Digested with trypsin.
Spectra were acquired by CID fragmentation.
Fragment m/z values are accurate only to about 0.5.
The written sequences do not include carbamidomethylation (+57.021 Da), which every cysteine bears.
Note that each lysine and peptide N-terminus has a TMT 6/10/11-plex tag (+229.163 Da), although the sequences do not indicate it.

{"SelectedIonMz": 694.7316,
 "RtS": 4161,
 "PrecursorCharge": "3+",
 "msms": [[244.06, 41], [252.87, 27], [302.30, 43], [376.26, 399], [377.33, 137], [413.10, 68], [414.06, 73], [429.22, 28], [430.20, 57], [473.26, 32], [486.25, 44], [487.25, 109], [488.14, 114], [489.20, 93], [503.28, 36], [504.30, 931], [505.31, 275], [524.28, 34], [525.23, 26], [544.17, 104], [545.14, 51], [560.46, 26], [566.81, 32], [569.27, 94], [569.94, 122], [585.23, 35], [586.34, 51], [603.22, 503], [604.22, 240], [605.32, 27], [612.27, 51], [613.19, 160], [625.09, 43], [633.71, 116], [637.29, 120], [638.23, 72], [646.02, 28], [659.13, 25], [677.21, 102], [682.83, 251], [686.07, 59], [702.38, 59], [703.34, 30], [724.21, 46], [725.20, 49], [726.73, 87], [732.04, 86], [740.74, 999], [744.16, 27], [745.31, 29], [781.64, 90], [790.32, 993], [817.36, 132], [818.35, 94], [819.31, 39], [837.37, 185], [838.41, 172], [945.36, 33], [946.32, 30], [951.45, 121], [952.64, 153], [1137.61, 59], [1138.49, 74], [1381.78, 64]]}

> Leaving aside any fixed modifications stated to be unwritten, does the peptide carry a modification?
No modification to report.

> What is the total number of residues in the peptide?
A total of 13 residues.

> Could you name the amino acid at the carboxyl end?
It is lysine (K).

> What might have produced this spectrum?
FFLSINWQDVVQK
ID confidence: confident, 99%
Next best: nothing close

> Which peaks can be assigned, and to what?
  302.30 y3++
  376.26 y1+
  377.33 y1+ isotope
  473.26 y6++
  486.25 y2-H2O+
  487.25 y2-NH3+
  504.30 y2+
  505.31 y2+ isotope
  524.28 b2+
  569.27 b7++
  585.23 y3-H2O+
  586.34 y3-NH3+
  603.22 y3+
  604.22 y3+ isotope
  633.71 b8++
  637.29 b3+
  702.38 y4+
  703.34 y4+ isotope
  724.21 b4+
  740.74 b10++
  790.32 b11++
  817.36 y5+
  837.37 b5+
  945.36 y6+
  951.45 b6+
  1137.61 b7+

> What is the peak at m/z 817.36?
m/z 817.36 is assigned as y5+, that is, the last 5 residues (DVVQK), charge 1+.

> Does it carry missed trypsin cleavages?
There are none.